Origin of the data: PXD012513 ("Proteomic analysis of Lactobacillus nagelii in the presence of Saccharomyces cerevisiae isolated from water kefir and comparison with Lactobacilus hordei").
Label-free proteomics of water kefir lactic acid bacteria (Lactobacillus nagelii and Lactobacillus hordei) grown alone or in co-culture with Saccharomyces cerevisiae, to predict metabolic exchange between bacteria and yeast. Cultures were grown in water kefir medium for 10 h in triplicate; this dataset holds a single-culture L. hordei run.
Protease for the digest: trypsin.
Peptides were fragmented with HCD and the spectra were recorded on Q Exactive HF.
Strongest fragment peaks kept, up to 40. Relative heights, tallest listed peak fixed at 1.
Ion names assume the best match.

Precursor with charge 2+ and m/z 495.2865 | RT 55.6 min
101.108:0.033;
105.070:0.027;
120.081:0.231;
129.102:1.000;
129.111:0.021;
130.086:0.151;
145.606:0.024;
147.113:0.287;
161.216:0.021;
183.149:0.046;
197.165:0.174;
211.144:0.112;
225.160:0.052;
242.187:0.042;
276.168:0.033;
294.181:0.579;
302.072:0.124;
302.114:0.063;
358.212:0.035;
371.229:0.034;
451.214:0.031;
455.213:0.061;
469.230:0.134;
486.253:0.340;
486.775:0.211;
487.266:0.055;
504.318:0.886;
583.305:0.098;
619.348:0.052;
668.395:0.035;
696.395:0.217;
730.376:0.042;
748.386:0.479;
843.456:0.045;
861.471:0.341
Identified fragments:
y1: 147.113
y2: 294.181
y4: 504.318
y5: 619.348
y6: 748.386
y7: 861.471
b2: 242.187
b3: 371.229
b4: 486.253
b5: 583.305
b6: 696.395
b7: 843.456
y1-H2O: 129.102
y1-NH3: 130.086
y6-H2O: 730.376
b2-NH3: 225.160
b4-NH3: 469.230
a1: 101.108
a6: 668.395
precursor-NH3++: 486.775
int. PI-CO: 183.149
int. PI: 211.144
int. PIF: 358.212
int. IEDP: 455.213
imm. F: 120.081
Call: KIEDPIFK
ID confidence: firm, 99%
PTMs: none
Elemental formula: C47H76N10O13
Calculated mass: 988.5593 Da
Precursor error: -0.9 ppm
Stretches of unproven order: none